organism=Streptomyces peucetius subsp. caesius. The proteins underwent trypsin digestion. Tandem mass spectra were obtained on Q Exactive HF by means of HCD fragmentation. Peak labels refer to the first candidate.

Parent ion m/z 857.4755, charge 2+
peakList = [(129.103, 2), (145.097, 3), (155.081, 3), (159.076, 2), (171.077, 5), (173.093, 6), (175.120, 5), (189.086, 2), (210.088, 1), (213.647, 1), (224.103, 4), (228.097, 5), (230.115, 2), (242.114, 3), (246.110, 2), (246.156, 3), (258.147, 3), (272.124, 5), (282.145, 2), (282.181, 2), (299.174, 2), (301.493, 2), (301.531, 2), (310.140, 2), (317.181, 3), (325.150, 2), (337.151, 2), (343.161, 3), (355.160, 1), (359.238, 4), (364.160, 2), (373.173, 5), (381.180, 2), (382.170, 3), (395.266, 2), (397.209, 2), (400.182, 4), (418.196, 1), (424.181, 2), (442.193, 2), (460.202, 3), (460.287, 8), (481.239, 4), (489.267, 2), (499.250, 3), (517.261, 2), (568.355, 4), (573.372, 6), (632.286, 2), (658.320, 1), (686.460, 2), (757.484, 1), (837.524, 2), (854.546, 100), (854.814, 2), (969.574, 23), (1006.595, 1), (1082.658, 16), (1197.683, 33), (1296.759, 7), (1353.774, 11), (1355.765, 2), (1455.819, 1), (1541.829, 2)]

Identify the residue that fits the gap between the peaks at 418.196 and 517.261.
Peak-to-peak difference 99.065; matches valine (V), residue mass 99.068.

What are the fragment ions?
- a2, 145.097
- b2-H2O, 155.081
- int(TG), 159.076
- int(TS-H2O), 171.077
- b2, 173.093
- y1, 175.120
- int(TS), 189.086
- int(STG-H2O), 228.097
- b3-H2O, 242.114
- int(STG), 246.110
- y2, 246.156
- int(TGV), 258.147
- int(GVD), 272.124
- int(PAL), 282.181
- b4-H2O, 343.161
- y3, 359.238
- int(TGVD), 373.173
- int(PALL), 395.266
- int(LDPA), 397.209
- b5-H2O, 400.182
- b5, 418.196
- y4, 460.287
- a6, 489.267
- b6-H2O, 499.250
- b6, 517.261
- y5, 573.372
- b7, 632.286
- y6, 686.460
- y7, 757.484
- y8-NH3, 837.524
- y8, 854.546
- y9, 969.574
- y10, 1082.658
- y11, 1197.683
- y12, 1296.759
- y13, 1353.774
- y15, 1541.829

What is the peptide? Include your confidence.
ATSTGVDLDPALLTIAR [0.99]

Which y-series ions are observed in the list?
y1, y2, y3, y4, y5, y6, y7, y8, y9, y10, y11, y12, y13 and y15.

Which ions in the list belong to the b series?
b2, b5, b6 and b7.

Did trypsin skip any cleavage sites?
There are none.